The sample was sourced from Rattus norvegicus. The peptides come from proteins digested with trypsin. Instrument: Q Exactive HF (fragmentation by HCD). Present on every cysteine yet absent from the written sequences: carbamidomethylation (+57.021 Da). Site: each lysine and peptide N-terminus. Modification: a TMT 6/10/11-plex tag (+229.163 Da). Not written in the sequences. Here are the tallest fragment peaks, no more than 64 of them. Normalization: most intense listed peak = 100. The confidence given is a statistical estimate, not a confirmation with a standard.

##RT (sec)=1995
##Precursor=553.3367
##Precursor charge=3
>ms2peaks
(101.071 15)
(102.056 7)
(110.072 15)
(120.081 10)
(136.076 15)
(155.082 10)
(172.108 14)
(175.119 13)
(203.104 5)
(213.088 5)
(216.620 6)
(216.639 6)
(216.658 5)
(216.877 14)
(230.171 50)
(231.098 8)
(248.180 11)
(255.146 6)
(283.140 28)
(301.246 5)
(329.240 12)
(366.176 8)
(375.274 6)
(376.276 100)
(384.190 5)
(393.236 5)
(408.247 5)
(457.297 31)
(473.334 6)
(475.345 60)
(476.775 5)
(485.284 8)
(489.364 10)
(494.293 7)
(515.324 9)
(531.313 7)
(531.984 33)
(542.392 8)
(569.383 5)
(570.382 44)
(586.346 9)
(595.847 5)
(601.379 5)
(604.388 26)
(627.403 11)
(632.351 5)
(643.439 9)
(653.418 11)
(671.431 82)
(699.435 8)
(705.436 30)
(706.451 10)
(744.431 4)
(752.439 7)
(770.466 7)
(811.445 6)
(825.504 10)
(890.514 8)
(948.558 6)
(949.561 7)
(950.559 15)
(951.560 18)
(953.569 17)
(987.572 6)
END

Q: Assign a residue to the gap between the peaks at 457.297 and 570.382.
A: That is a gap of 113.085, so it matches leucine or isoleucine (L/I) (residue mass 113.084).

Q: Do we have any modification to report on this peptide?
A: No, there is none to report.

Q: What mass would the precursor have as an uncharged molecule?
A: 1656.988 Da; that is (m/z − 1.00728) times 3.

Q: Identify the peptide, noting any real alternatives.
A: {"VQLTPGQTEVK": "near certain"}

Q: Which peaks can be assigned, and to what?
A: 376.276 y1; 671.431 b4; 475.345 y2; 230.171 cleaved tag; 570.382 b3; 457.297 b2; 705.436 y4; 283.140 internal-PGQ; 604.388 y3; 953.569 b7; 101.071 imm(Q); 329.240 b1; 653.418 b4-H2O; 155.082 internal-PG; 825.504 b6; 643.439 a4; 231.098 internal-TE; 542.392 a3; 890.514 y6; 485.284 y7-H2O 2+; 102.056 imm(E); 494.293 y7 2+; 987.572 y7; 203.104 internal-TE-CO; 408.247 y5-H2O 2+; 384.190 internal-TPGQ; 213.088 internal-TE-H2O; 301.246 a1

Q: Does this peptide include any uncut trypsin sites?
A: The peptide contains none.

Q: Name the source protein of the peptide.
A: E3 ubiquitin-protein ligase UBR4 (Ubr4, Q2TL32), residues 3629 to 3639.

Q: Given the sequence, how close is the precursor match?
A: We calculate m/z 553.3345, so the error is +4.0 ppm.